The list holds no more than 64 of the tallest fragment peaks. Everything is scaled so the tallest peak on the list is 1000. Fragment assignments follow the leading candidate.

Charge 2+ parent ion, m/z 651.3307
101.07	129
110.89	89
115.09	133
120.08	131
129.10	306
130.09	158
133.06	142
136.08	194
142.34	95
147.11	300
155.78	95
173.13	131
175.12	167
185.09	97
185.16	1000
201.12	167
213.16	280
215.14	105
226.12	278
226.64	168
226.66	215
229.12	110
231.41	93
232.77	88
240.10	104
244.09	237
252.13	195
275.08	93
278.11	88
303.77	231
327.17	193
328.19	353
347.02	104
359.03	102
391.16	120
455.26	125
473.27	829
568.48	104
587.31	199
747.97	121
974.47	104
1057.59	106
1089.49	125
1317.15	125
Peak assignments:
m/z 147.11: y1 +K
m/z 473.27: y4 +PQT
m/z 587.31: y5 +N
m/z 974.47: y8 +LC(cam)N
m/z 1089.49: y9 +D
m/z 213.16: b2 +VI
m/z 328.19: b3 +D
m/z 129.10: y1-H2O
m/z 130.09: y1-NH3
m/z 455.26: y4-H2O
m/z 185.16: a2
m/z 201.12: ID-CO internal
m/z 226.12: PQ internal
m/z 229.12: ID internal
m/z 275.08: C(cam)N internal
m/z 327.17: PQT internal
m/z 101.07: imm Q
Best match: VIDLC(cam)NNPQTK, almost certain
Mods: carbamidomethylation on C5; Molecular formula: C54H92N16O19S; Matched intensity: 57%; Backbone bonds with an ion: 5 of 10; Source protein: UDP-glucose:glycoprotein glucosyltransferase (Uggt, Q09332); Position in protein: 1473-1483; Order not shown by the fragments: V1-I2, L4-N6, P8-T10

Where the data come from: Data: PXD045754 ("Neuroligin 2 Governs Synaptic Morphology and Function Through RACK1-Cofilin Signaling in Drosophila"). Sample from Drosophila melanogaster. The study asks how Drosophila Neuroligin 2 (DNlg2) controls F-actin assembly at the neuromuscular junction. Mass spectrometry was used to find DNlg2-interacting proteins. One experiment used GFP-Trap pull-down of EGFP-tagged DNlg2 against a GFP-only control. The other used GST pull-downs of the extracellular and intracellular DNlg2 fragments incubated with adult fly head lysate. The sample: extract: affinity pull-down. Digestion: trypsin. Which instrument and fragmentation? Q Exactive and HCD.